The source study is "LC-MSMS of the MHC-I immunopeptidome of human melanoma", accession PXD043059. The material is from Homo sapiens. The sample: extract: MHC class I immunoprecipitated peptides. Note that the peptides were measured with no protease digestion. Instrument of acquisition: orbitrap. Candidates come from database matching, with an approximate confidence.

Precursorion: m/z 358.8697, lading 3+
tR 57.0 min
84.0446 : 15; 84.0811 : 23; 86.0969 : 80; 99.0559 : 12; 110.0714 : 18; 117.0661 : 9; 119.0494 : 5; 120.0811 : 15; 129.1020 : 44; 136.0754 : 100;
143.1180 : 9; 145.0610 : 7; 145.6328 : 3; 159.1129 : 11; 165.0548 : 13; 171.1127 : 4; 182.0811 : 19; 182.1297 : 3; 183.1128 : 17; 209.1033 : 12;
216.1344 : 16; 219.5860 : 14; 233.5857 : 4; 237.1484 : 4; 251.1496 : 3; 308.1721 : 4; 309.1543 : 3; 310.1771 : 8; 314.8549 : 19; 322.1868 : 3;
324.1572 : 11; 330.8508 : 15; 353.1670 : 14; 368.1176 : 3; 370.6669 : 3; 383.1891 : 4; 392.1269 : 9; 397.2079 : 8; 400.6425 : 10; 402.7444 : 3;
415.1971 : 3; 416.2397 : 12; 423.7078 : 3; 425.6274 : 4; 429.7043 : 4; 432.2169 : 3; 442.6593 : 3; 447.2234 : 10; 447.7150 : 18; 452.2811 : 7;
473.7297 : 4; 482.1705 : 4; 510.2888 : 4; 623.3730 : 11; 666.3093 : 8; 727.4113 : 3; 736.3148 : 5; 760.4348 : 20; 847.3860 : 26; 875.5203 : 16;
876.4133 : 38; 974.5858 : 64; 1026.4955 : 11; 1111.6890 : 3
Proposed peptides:
  GSVAHLLSKY - 0.99
Modifications: none
Theoretical neutral mass: 1073.5869 Da
Precursor mass error: +0.3 ppm
Bonds covered: 8 of 9
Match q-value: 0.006
From protein: Mitogen-activated protein kinase kinase kinase 1 (MAP3K1, Q13233)
Neutral mass: 1073.587 Da
Fragment matches:
| m/z | ion |
|---|---|
| 84.0811 | imm(K-NH3) |
| 86.0969 | imm(L/I) |
| 110.0714 | imm(H) |
| 117.0661 | a2 |
| 136.0754 | imm(Y) |
| 145.0610 | b2 |
| 182.0811 | y1 |
| 216.1344 | a3 |
| 308.1721 | internal VAH |
| 310.1771 | y2 |
| 322.1868 | internal AHL |
| 397.2079 | y3 |
| 416.2397 | y7²⁺ |
| 510.2888 | y4 |
| 623.3730 | y5 |
| 760.4348 | y6 |